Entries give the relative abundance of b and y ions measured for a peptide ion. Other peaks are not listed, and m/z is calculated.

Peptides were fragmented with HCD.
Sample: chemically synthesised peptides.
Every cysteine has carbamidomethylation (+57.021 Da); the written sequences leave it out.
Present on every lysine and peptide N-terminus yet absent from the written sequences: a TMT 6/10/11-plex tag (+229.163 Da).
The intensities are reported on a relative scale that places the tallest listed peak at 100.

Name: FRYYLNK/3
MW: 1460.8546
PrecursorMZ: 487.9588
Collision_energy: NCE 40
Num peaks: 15
267.173 41 b2^2
348.705 7 b3^2
376.276 51 y1
377.239 16 b1
430.237 14 b4^2
486.779 10 b5^2
490.319 100 y2
533.340 5 b2
543.319 6 y6^2
543.800 9 b6^2
603.403 50 y3
766.466 16 y4
859.466 6 b4
929.529 13 y5
1086.593 7 b6

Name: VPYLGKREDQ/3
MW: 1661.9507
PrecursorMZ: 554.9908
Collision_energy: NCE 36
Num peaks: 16
147.076 4 y1
262.103 3 y2
329.239 62 b1
426.291 3 b2
481.267 3 y6^2
537.809 4 y7^2
547.247 1 y4
558.863 10 b6^2
589.355 30 b3
619.341 4 y8^2
667.867 100 y9^2
702.439 4 b4
759.460 1 b5
961.526 3 y6
1074.610 1 y7
1334.727 4 y9

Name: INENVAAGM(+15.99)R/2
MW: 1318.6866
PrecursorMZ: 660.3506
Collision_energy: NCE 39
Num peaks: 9
175.119 83 y1
343.254 83 b1
457.297 17 b2
586.340 50 b3
700.383 100 b4
799.451 67 b5
870.488 67 b6
941.525 33 b7
998.547 33 b8

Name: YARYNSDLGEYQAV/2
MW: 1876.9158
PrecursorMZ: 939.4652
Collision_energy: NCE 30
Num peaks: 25
118.086 4 y1
189.123 3 y2
317.182 4 y3
393.234 4 b1
464.271 1 b2
480.245 2 y4
550.272 40 b7^2
606.814 5 b8^2
620.372 2 b3
635.325 5 b9^2
699.846 48 b10^2
779.393 2 y7
781.378 34 b11^2
783.435 1 b4
845.407 100 b12^2
880.926 45 b13^2
897.478 2 b5
984.510 1 b6
1099.537 12 b7
1212.621 3 b8
1269.642 3 b9
1398.685 12 b10
1485.697 1 y13
1561.748 5 b11
1689.807 1 b12